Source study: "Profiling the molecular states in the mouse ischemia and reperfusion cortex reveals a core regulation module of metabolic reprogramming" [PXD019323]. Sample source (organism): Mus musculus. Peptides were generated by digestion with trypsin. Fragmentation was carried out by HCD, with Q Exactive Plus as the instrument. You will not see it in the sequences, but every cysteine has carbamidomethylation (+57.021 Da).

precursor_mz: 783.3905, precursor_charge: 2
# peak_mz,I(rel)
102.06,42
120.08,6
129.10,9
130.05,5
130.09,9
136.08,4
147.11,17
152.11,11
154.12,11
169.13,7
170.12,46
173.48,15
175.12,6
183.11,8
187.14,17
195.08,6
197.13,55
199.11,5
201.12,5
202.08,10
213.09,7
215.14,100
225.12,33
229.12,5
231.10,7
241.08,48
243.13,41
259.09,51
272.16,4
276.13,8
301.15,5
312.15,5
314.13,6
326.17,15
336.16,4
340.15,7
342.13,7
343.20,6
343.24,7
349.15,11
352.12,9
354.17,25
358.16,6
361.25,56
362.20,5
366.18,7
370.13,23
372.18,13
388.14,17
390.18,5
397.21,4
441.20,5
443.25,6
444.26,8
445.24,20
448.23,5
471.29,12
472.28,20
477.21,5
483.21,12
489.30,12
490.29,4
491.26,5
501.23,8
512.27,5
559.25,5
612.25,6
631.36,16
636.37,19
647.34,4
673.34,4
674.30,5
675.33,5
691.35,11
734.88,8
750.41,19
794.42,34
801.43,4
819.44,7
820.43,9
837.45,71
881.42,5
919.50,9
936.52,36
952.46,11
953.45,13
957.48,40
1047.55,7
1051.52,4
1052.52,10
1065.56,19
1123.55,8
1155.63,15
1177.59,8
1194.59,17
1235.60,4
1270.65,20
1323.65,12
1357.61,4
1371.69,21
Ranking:
1. ELEEEVSNFQK[hydroxyisobutyryl]K: 90%
Calculated mass: 1564.7621 Da | Bonds covered: 10 of 11 | Protein: Septin-11 (Septin11, Q8C1B7) | Observed mass: 1564.766 Da | Order not fixed by the main ion series: E1-L2
Ion assignments: 102.06 = a1; 120.08 = Imm-F; 129.10 = y1-H2O; 130.09 = y1-NH3; 147.11 = y1; 201.12 = int(EV-CO); 202.08 = int(SN); 215.14 = a2; 225.12 = b2-H2O; 229.12 = int(EV); 231.10 = int(EE-CO); 241.08 = int(EE-H2O); 243.13 = b2; 259.09 = int(EE); 276.13 = int(FQ); 301.15 = int(VSN); 340.15 = int(EEV-H2O); 343.20 = int(QK[hydroxyisobutyryl]); 343.24 = y2-H2O; 349.15 = int(SNF); 354.17 = b3-H2O; 358.16 = int(EEV); 361.25 = y2; 370.13 = int(EEE-H2O); 372.18 = b3; 388.14 = int(EEE); 390.18 = int(NFQ); 471.29 = y3-H2O; 472.28 = y3-NH3; 477.21 = int(SNFQ); 483.21 = b4-H2O; 489.30 = y3; 501.23 = b4; 612.25 = b5-H2O; 636.37 = y4; 750.41 = y5; 819.44 = y6-H2O; 820.43 = y6-NH3; 837.45 = y6; 919.50 = y7-NH3; 936.52 = y7; 1047.55 = y8-H2O; 1065.56 = y8; 1177.59 = y9-NH3; 1194.59 = y9; 1323.65 = y10